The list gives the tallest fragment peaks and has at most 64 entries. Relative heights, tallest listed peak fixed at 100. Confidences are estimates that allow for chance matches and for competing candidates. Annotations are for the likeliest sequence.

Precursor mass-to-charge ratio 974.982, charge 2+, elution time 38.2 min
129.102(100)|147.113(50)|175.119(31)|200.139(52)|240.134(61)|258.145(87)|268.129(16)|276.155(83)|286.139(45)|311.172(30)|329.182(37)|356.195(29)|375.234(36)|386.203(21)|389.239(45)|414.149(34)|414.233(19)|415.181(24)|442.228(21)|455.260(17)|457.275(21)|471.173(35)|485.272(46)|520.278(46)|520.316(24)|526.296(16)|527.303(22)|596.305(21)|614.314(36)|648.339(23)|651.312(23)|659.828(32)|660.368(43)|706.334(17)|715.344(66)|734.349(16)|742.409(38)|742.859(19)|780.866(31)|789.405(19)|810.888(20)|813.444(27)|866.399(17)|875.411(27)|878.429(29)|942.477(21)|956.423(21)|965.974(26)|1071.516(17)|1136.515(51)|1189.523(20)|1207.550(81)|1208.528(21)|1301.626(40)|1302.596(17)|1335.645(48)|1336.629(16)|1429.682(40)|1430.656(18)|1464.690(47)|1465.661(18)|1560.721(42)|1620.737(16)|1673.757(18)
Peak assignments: y1 +K 147.113; y2 +E 276.155; y3 +I 389.239; y4 +M 520.278; y5 +Q 648.339; y7 +TE 878.429; y9 +EE 1136.515; y10 +A 1207.550; y11 +K 1335.645; y12 +E 1464.690; y14^2 +GV 810.888; y15^2 +E 875.411; b2 +AK 200.139; b3 +E 329.182; b4 +G 386.203; b5 +V 485.272; b6 +E 614.314; b7 +K 742.409; b8 +A 813.444; b12 1301.626; b12^2 651.312; b13 +Q 1429.682; b13^2 715.344; b14 +M 1560.721; b14^2 780.866; y1-H2O 129.102; y2-H2O 258.145; b3-H2O 311.172; b6-H2O 596.305; b13-H2O^2 706.334; a5 457.275; parent-H2O^2 965.974; internal EGV-H2O 268.129; internal EGV 286.139; internal KEGV 414.233; internal EGVE 415.181
Best hit: AKEGVEKAEETEQMIEK
Confidence: 0.99
Share of listed intensity explained: 68%; Bond coverage: 13 of 16; From protein: Synaptic vesicle membrane protein VAT-1 homolog-like (VAT1L, Q9HCJ6); Organism: Homo sapiens

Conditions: Taxonomy: Homo sapiens. Experimental condition: clinical group: histologically normal; time: adult; material: spinal cord; extract: basic reversed-phase peptide fractionation; method: basic reversed-phase fractionation, LTQ Orbitrap Elite; fraction: 10. The protein sample was treated with trypsin for digestion. Note that fragmentation was by HCD.